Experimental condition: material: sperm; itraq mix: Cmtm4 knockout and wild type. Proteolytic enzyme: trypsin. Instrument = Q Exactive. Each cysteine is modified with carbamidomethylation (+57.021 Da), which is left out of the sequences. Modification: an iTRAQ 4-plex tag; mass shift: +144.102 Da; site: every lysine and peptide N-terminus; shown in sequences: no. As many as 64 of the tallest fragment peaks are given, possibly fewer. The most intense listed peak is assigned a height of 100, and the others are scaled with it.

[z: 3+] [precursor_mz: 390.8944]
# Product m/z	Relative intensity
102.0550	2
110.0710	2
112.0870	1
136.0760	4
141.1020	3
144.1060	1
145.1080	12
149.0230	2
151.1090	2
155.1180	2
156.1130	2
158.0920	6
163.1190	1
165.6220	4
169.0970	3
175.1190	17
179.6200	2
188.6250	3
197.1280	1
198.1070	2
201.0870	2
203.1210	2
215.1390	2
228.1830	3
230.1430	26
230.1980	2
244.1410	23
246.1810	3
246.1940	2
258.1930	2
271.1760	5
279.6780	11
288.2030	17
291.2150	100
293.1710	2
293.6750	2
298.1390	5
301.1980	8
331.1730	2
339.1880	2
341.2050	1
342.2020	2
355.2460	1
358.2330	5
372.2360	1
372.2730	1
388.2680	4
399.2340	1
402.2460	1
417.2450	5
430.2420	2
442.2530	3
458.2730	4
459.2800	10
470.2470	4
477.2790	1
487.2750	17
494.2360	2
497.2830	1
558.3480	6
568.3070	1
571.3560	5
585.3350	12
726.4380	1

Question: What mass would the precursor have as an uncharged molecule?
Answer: M = (m/z − 1.00728) × 3 = 1169.661 Da.

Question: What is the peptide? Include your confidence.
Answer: RGEVPAELR (confidence 99%)

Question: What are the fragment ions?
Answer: 102.0550 is immonium E, 112.0870 is immonium R-NH3, 145.1080 is intact tag, 151.1090 is b(1)++, 158.0920 is y(1)-NH3+, 175.1190 is y(1)+, 179.6200 is b(2)++, 244.1410 is b(3)++, 271.1760 is y(2)-NH3+, 288.2030 is y(2)+, 293.1710 is y(5)++, 293.6750 is b(4)++, 298.1390 is internal PAE, 341.2050 is b(2)-NH3+, 342.2020 is b(5)++, 358.2330 is b(2)+, 399.2340 is y(3)-H2O+, 417.2450 is y(3)+, 459.2800 is a(3)+, 470.2470 is b(3)-NH3+, 487.2750 is b(3)+, 568.3070 is y(5)-NH3+, 585.3350 is y(5)+

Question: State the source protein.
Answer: NSFL1 cofactor p47 (Nsfl1c, Q9CZ44), residues 215 to 223.

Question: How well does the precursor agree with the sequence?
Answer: The calculated m/z comes out at 390.8952, for an error of -2.1 ppm.